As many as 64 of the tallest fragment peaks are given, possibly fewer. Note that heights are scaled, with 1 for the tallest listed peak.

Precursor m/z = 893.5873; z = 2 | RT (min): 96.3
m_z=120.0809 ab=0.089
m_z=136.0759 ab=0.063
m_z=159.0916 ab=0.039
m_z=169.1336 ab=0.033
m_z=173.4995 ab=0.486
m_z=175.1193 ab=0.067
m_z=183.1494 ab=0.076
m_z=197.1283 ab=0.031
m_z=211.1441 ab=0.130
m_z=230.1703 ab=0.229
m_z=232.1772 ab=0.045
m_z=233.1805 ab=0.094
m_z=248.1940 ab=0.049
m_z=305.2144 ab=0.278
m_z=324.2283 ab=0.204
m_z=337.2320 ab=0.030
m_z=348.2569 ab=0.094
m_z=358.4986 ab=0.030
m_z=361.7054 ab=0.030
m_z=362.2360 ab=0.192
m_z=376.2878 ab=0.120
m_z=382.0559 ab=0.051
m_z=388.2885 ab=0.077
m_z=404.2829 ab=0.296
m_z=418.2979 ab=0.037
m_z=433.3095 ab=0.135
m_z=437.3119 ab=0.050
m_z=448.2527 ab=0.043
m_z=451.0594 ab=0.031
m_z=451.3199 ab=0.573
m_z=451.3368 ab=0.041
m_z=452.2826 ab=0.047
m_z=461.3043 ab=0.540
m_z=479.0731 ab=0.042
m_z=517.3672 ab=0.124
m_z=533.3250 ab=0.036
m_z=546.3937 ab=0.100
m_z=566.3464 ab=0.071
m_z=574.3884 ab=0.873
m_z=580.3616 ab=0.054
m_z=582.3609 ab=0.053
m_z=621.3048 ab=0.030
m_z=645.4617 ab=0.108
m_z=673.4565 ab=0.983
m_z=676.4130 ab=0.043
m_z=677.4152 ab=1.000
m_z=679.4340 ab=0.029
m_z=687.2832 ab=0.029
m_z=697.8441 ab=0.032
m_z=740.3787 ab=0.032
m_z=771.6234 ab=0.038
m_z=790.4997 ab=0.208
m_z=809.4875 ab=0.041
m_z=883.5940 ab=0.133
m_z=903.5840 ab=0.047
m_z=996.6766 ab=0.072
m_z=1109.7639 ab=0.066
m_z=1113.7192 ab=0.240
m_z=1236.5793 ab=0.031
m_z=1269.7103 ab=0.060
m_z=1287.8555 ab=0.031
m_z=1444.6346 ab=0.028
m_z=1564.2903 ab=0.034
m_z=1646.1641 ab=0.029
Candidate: [+304.2071]-GVLVPILLPEK[+304.2071]
Estimated confidence: very strong, 99%
Other candidates: none close
Precursor mass error: -1.4 ppm; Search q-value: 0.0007; Species: Rattus norvegicus; Precursor neutral mass: 1785.160 Da
Explained peaks: y3 (677.4152); b4 (673.4565); b3 (574.3884); y1 (451.3199); b2 (461.3043); whole tag (305.2144); y7 (1113.7192); y4 (790.4997); int. PIL (324.2283); b1 (362.2360); a2 (433.3095); b6 (883.5940); int. PI (211.1441); a4 (645.4617); a3 (546.3937); int. PI-CO (183.1494); b7 (996.6766); b8 (1109.7639); y2 (580.3616); int. PILL (437.3119); y5 (903.5840); int. VP-CO (169.1336); int. VP (197.1283)

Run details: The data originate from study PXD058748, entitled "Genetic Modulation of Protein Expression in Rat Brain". The sample material stems from Rattus norvegicus. Sample details: material: whole brain. Digestion of the proteins employed trypsin. Acquisition: HCD on Orbitrap Fusion.